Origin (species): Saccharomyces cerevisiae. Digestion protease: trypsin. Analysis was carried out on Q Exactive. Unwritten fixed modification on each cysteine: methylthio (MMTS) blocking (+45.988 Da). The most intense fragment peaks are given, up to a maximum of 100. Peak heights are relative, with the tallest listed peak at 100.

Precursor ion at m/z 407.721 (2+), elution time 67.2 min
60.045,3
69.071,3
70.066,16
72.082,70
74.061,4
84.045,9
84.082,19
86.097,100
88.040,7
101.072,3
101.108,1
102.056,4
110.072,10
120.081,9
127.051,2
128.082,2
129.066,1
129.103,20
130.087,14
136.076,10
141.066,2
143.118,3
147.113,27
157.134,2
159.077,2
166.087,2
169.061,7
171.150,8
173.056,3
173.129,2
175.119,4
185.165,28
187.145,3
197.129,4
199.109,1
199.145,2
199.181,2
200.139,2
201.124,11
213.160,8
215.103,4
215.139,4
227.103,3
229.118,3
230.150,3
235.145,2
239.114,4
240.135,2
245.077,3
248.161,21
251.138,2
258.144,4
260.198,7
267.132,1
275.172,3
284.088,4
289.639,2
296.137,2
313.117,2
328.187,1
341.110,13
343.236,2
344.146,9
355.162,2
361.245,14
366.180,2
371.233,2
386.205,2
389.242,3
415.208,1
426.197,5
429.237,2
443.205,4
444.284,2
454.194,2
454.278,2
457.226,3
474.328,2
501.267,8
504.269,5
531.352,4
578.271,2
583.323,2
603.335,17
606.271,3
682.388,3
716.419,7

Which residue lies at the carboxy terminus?
It is lysine (K).

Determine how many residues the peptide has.
The peptide has 8 residues.

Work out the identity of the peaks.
{"74.061": "immonium T", "84.045": "a1", "84.082": "immonium K-NH3", "86.097": "immonium L/I", "88.040": "immonium D", "101.072": "immonium Q", "101.108": "immonium K", "129.103": "y1-H2O", "130.087": "y1-NH3", "141.066": "a2", "147.113": "y1", "169.061": "b2", "230.150": "y2-H2O", "248.161": "y2", "284.088": "b3", "313.117": "a4", "341.110": "b4", "343.236": "y3-H2O", "361.245": "y3", "426.197": "a5", "454.194": "b5", "474.328": "y4", "531.352": "y5"}

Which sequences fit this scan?
[Gln->pyro-Glu]-QGDGLLTK (0.99)

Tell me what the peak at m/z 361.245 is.
The ion at m/z 361.245 is y3, corresponding to the last 3 residues (LTK), charge 1+.

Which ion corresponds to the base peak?
m/z 86.097 is identified as immonium L/I, representing the immonium ion of leucine or isoleucine.

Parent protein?
26S proteasome regulatory subunit RPN7 (RPN7, Q06103), residues 406 to 413.

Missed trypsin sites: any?
No site was missed.